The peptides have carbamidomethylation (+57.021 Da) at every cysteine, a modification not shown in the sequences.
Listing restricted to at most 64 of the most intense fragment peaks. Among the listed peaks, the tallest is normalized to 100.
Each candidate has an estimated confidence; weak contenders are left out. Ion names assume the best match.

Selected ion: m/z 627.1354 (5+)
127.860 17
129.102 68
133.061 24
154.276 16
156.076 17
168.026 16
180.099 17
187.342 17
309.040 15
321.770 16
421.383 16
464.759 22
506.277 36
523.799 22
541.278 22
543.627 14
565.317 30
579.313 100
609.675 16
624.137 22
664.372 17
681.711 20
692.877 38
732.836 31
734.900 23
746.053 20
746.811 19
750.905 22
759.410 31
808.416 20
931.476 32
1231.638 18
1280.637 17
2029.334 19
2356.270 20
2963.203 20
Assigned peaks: b11²⁺ at 579.313, b14²⁺ at 692.877, b10-H2O²⁺ at 506.277, y18²⁺ at 931.476, y14²⁺ at 759.410, y1 at 133.061, b15-NH3²⁺ at 734.900, y5 at 541.278, y14-NH3²⁺ at 750.905, b9²⁺ at 464.759, b22³⁺ at 746.053, b13²⁺ at 664.372
Ranked matches:
* GRAPRTFAATQLGGTESVAHQVVQKISAHN [high, 90%]
Molecular formula: C134H219N45O42
Monoisotopic mass: 3130.6384 Da
Explained intensity: 43%
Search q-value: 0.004
Protein's organism: Trichoplusia ni
Measured neutral mass: 3130.641 Da
Specificity: one end was not made by the enzyme

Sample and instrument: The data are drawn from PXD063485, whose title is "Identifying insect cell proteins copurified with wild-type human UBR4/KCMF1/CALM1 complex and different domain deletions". Sampled organism(s): Trichoplusia ni. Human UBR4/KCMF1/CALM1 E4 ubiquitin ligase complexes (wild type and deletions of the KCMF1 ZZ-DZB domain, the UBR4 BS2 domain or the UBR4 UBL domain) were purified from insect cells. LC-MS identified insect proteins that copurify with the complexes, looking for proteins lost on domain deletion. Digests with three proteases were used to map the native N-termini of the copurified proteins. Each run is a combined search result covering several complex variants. Conditions of this sample: strain: High Five cells; material: purified recombinant human UBR4/KCMF1/CALM1 complex with copurified insect proteins; extract: HisTrap affinity and size-exclusion purification. Cleavage enzyme: Asp-N. The instrument in this experiment was Orbitrap Exploris 480; ions were fragmented by HCD.